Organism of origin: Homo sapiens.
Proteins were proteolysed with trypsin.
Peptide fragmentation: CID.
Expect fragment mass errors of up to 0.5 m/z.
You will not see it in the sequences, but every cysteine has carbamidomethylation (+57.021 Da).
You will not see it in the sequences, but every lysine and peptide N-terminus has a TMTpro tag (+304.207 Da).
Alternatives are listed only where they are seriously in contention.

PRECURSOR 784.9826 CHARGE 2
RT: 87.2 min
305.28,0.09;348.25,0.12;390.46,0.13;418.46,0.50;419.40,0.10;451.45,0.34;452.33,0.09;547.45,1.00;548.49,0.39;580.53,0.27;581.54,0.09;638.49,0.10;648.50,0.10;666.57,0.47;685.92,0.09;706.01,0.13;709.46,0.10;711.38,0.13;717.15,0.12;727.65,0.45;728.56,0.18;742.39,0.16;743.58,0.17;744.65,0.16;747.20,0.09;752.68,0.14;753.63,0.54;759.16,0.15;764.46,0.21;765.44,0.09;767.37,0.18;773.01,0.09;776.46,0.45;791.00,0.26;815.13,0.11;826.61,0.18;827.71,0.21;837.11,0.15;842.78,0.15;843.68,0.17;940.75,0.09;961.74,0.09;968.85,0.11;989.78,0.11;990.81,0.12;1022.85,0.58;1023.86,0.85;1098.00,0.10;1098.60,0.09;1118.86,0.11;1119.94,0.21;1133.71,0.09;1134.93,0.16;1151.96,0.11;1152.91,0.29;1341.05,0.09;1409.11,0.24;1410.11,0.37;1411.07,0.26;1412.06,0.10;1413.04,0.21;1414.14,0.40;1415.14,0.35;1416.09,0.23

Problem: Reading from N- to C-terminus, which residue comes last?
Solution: That is lysine (K).

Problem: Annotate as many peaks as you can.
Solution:
m/z 547.45: b2
m/z 1022.85: y6
m/z 418.46: b1
m/z 727.65: y3
m/z 776.46: p-18^2+
m/z 548.49: b2 13C
m/z 451.45: y1
m/z 580.53: y2
m/z 728.56: y3 13C
m/z 826.61: y4
m/z 743.58: b4
m/z 842.78: b5
m/z 390.46: a1
m/z 989.78: b6
m/z 1118.86: b7
m/z 1151.96: y7
m/z 419.40: b1 13C
m/z 961.74: a6
m/z 452.33: y1 13C
m/z 581.54: y2 13C

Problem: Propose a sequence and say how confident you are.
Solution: LEPVVFEK (confidence 99%)